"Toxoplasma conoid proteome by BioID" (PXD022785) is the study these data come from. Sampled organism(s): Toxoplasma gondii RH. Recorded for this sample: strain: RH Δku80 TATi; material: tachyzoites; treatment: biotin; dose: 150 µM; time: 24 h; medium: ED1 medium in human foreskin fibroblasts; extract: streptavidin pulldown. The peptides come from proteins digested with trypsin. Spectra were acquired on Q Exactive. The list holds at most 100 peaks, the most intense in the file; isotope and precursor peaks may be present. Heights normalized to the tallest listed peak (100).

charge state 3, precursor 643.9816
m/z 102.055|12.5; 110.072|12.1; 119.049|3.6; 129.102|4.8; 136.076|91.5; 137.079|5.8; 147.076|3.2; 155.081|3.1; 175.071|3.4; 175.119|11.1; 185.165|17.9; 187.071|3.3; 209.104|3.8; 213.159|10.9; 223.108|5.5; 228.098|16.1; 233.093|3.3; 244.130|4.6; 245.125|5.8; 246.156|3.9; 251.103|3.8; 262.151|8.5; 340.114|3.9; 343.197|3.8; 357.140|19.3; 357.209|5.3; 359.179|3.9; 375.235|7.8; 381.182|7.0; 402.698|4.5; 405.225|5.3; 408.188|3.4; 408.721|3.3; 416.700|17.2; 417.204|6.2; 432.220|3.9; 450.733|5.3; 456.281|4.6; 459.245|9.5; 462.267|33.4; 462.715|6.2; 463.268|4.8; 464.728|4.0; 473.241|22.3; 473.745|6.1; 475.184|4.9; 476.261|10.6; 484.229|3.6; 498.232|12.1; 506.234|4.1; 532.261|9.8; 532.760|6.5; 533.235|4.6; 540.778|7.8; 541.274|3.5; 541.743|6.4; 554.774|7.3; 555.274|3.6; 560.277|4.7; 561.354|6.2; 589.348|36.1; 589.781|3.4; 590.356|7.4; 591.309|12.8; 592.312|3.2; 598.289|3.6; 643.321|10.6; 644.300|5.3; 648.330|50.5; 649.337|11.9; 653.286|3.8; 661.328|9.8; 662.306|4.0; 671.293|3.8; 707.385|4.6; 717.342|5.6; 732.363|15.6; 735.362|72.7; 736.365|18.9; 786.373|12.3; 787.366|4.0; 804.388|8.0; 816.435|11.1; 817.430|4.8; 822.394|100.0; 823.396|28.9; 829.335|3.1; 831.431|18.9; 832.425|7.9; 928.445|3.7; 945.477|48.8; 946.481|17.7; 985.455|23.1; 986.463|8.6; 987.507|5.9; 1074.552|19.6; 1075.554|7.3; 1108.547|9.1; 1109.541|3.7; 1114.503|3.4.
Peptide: GPLHALP(ox)NEYSSGESLSR (0.75)
Fragment assignments: 822.39 -> y(8)+, 136.08 -> Y immonium, 735.36 -> y(7)+, 648.33 -> y(6)+, 945.48 -> b(9)+, 589.35 -> b(6)+, 462.27 -> y(4)+, 823.40 -> y(8)+ iso1, 985.46 -> y(9)+, 473.24 -> b(9)++, 357.14 -> internal P(ox)NE, 736.37 -> y(7)+ iso1, 946.48 -> b(9)+ iso1, 228.10 -> internal P(ox)N, 591.31 -> y(5)+, 102.06 -> E immonium, 110.07 -> H immonium, 649.34 -> y(6)+ iso1, 175.12 -> y(1)+, 816.44 -> b(8)+, 476.26 -> b(5)+, 1108.55 -> b(10)+, 986.46 -> y(9)+ iso1, 262.15 -> y(2)+, 804.39 -> y(8)-H2O+, 375.24 -> y(3)+, 590.36 -> b(6)+ iso1, 554.77 -> b(10)++, 561.35 -> a(6)+, 473.75 -> b(9)++ iso1, 245.13 -> y(2)-NH3+, 137.08 -> Y immonium iso1, 223.11 -> internal YS-CO, 405.23 -> b(4)+, 463.27 -> y(4)+ iso1, 402.70 -> y(8)-H2O++, 464.73 -> b(9)-NH3++, 359.18 -> y(7)-H2O++, 251.10 -> internal YS, 209.10 -> internal HA, 671.29 -> y(12)++, 928.45 -> b(9)-NH3+, 1109.54 -> b(10)+ iso1, 484.23 -> y(9)-H2O++, 598.29 -> b(11)++, 555.27 -> b(10)++ iso1, 1114.50 -> y(10)+, 175.07 -> internal SS, 589.78 -> b(11)-NH3++, 408.72 -> b(8)++, 187.07 -> internal GE, 233.09 -> internal YS-H2O, 592.31 -> y(5)+ iso1, 147.08 -> internal SS-CO, 155.08 -> b(2)+